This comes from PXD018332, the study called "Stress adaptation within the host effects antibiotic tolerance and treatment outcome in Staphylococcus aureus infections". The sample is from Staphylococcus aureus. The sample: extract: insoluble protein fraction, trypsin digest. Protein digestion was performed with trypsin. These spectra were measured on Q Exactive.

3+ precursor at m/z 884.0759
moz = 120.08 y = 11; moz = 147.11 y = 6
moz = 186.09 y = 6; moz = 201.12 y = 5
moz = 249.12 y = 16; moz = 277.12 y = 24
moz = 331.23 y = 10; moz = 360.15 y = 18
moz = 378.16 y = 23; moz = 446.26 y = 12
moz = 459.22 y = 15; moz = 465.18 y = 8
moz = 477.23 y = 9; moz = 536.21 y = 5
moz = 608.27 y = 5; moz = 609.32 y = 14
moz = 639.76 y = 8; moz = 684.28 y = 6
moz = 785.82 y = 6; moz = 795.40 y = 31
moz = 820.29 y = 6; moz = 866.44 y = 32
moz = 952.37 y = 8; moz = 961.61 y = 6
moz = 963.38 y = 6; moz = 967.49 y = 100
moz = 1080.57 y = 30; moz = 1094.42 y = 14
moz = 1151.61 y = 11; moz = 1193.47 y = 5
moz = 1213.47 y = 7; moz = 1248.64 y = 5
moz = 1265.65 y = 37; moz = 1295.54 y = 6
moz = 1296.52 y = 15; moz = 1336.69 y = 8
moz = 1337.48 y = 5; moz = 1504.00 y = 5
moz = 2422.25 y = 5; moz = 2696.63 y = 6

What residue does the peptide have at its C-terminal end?
Lysine (K).

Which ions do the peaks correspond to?
147.11 [y1], 331.23 [y3], 446.26 [y4], 609.32 [y5], 795.40 [y6], 866.44 [y7], 967.49 [y8], 1080.57 [y9], 1151.61 [y10], 1265.65 [y11], 1336.69 [y12], 277.12 [b2], 378.16 [b3], 477.23 [b4], 608.27 [b5], 952.37 [b8], 1213.47 [b10], 201.12 [y2-NH3], 360.15 [b3-H2O], 459.22 [b4-H2O], 1296.52 [b11-H2O], 249.12 [a2], 186.09 [AN internal], 465.18 [WYD internal], 536.21 [AWYD internal], 120.08 [imm. F]

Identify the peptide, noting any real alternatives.
FETVMNDDFNTANAITAWYDLAK, probability 99%

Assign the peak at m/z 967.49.
For m/z 967.49, the assignment is y8: the last 8 residues (TAWYDLAK), charge 1+.

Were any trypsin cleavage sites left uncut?
No, none.